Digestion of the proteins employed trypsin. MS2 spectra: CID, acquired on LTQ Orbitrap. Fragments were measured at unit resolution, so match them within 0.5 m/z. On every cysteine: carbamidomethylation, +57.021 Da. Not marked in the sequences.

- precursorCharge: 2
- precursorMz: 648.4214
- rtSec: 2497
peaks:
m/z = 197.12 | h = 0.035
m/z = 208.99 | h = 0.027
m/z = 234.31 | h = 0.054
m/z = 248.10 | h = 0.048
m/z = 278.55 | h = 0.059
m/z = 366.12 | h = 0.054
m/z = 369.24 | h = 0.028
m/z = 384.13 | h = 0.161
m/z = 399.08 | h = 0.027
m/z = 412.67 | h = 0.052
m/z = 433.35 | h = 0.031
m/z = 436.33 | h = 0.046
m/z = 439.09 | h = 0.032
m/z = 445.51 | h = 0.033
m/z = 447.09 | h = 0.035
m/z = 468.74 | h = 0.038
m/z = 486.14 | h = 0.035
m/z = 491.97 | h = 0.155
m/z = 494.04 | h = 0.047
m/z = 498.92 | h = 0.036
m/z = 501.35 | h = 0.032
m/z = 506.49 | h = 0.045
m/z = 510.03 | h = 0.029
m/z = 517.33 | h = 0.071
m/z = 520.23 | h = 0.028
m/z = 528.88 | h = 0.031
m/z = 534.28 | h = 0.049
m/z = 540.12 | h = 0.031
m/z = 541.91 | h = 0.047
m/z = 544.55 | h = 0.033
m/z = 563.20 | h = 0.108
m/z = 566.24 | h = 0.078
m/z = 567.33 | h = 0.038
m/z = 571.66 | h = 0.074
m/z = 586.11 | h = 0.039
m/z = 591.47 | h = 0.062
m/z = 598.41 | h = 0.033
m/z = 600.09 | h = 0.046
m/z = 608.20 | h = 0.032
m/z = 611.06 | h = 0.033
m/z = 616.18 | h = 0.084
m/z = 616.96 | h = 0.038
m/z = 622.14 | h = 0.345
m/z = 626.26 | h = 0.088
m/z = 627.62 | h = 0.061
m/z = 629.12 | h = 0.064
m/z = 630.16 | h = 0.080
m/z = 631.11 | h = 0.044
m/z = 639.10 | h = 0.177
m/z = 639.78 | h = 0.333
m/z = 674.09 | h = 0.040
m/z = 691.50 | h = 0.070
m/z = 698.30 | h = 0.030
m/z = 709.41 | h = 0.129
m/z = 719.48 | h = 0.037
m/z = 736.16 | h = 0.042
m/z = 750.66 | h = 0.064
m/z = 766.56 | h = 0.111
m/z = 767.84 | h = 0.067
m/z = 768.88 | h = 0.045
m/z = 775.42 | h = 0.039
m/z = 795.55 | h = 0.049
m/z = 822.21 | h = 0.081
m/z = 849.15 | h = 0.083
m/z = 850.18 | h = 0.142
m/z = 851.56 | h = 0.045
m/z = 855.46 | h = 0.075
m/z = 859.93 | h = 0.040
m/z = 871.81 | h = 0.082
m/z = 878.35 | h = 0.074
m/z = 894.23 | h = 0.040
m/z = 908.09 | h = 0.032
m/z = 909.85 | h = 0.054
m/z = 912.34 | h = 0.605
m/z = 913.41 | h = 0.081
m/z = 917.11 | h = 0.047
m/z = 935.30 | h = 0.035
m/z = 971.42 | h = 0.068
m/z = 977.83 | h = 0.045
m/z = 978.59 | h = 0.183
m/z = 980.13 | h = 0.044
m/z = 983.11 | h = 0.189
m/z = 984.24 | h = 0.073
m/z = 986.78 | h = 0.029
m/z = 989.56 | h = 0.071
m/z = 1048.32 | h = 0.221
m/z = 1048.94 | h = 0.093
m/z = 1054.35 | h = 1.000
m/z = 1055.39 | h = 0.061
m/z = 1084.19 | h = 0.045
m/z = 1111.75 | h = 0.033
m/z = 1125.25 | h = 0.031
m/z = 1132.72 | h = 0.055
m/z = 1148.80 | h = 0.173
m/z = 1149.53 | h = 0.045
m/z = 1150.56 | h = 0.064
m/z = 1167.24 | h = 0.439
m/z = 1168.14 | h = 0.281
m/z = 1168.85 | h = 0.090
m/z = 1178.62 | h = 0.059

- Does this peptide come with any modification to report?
  The answer is no.

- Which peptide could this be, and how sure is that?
  * KLAAPLDLLITK, very high

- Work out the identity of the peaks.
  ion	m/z
y10	1054.35
y8	912.34
y11	1167.24
y11 isotope	1168.14
b10	1048.32
prec-H2O^2	639.10
b4	384.13
y9^2	491.97
b7	709.41
b8	822.21
y8 isotope	913.41
y10 isotope	1055.39
b4-H2O	366.12
b9	935.30

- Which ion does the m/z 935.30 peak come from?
  The signal at m/z 935.30 is annotated b9: the first 9 residues (KLAAPLDLL), charge 1+.

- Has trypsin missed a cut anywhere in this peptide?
  The peptide has 1, after K1.

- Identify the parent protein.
  Putative phosphoribosyltransferase (C8U37_1052, A0A2T5IMQ7), residues 44 to 55.

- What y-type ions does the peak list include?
  y8, y9, y10 and y11.